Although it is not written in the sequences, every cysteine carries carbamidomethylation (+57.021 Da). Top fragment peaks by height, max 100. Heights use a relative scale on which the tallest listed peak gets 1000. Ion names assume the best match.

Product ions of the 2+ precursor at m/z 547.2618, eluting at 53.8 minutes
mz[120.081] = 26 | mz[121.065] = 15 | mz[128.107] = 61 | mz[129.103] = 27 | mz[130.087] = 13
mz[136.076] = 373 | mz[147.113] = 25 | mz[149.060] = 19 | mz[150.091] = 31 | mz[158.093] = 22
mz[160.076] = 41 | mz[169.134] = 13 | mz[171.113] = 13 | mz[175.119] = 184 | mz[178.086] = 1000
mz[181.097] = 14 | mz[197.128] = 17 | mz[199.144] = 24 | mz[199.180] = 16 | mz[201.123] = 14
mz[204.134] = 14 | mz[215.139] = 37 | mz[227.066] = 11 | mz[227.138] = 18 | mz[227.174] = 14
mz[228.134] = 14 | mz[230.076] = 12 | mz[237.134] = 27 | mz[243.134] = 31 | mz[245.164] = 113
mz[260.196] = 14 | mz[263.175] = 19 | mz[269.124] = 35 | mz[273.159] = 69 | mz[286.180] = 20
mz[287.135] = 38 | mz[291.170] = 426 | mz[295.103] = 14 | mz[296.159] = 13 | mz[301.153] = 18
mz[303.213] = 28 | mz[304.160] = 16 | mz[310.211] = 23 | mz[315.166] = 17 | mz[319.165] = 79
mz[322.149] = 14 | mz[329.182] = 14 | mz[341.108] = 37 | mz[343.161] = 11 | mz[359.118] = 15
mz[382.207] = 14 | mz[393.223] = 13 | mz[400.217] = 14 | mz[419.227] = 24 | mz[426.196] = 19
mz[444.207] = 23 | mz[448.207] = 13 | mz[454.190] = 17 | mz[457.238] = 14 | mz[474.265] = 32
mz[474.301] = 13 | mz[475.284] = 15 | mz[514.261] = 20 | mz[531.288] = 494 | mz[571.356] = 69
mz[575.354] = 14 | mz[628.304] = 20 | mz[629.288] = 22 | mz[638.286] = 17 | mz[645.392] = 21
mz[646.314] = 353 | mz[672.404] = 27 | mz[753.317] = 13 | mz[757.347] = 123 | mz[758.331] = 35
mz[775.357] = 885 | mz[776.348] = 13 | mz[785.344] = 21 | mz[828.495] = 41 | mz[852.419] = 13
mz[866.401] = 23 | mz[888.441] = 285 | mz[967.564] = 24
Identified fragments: 136.076 = imm. Y; 158.093 = y1-NH3; 171.113 = internal GL; 175.119 = y1; 178.086 = a1; 215.139 = internal LE-CO; 228.134 = internal GGL; 230.076 = internal DGG; 243.134 = internal LE; 287.135 = y2-NH3; 291.170 = a2; 301.153 = b2-H2O; 304.160 = y2; 319.165 = b2; 343.161 = internal DGGL; 359.118 = internal EDGG; 400.217 = y3-NH3; 448.207 = b3; 457.238 = y4-NH3; 474.265 = y4; 514.261 = y5-NH3; 531.288 = y5; 628.304 = y6-H2O; 629.288 = y6-NH3; 646.314 = y6; 757.347 = y7-H2O; 758.331 = y7-NH3; 775.357 = y7; 888.441 = y8
Rank 1: (ac)-YLEDGGLER [very strong, 99%]
Modified residues: acetylation on the N-terminus; Theoretical neutral mass: 1092.5088 Da; Precursor mass error: +0.3 ppm; Bonds covered: 7 of 8; From protein: Epoxide hydrolase 1 (EPHX1, P07099); Organism: Homo sapiens; Neutral mass: 1092.509 Da

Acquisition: Sample organism: Homo sapiens. Sample conditions: clinical group: histologically normal; time: adult; material: adrenal gland; extract: SDS-PAGE gel protein fractionation; method: gel fractionation, LTQ Orbitrap Elite; fraction: 15. Protein digestion was performed with trypsin. Which fragmentation method? HCD.